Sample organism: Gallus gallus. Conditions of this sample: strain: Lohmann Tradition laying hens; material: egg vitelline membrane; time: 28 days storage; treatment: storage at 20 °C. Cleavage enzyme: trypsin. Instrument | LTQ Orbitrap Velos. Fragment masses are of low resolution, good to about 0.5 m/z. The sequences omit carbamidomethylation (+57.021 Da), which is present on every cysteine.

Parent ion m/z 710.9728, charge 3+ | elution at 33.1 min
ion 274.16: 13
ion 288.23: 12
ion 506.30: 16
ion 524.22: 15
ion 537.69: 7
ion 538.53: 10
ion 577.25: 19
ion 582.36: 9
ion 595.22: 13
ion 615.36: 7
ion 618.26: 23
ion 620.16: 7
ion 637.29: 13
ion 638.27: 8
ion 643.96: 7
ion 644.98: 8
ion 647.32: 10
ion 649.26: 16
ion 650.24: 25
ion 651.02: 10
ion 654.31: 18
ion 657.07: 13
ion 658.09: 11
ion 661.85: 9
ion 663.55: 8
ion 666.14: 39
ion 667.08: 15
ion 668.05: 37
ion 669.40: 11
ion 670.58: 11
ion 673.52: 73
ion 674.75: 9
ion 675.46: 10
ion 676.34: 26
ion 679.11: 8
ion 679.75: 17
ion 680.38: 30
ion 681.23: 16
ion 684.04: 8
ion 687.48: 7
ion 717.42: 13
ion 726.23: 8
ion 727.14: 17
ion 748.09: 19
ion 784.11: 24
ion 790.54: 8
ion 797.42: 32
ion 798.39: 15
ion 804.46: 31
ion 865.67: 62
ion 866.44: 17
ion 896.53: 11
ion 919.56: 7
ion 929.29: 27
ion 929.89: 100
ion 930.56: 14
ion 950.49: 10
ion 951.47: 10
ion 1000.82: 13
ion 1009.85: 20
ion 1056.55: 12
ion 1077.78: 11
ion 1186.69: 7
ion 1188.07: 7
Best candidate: ICKYDEHECVCIYEGR
Confidence: firm
Alternative assignments: -
Elemental formula: C89H135N25O30S3; Calculated monoisotopic mass: 2129.8969 Da; Backbone bonds with an ion: 12 of 15; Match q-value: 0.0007; Measured neutral mass: 2129.897 Da
Assignments:
| m/z | ion |
|---|---|
| 274.16 | b2 |
| 506.30 | y4-H2O |
| 524.22 | y4 |
| 538.53 | b8²⁺ |
| 618.26 | b9²⁺ |
| 637.29 | y5 |
| 661.85 | y10²⁺ |
| 668.05 | b10²⁺ |
| 673.52 | y15³⁺ |
| 680.38 | b5 |
| 681.23 | b5 M+1 |
| 726.23 | y11²⁺ |
| 748.09 | b11²⁺ |
| 784.11 | y12²⁺ |
| 797.42 | y6 |
| 798.39 | y6 M+1 |
| 804.46 | b12²⁺ |
| 865.67 | y13²⁺ |
| 896.53 | y7 |
| 929.89 | y14²⁺ |
| 950.49 | b14²⁺ |
| 1009.85 | y15²⁺ |
| 1056.55 | y8 |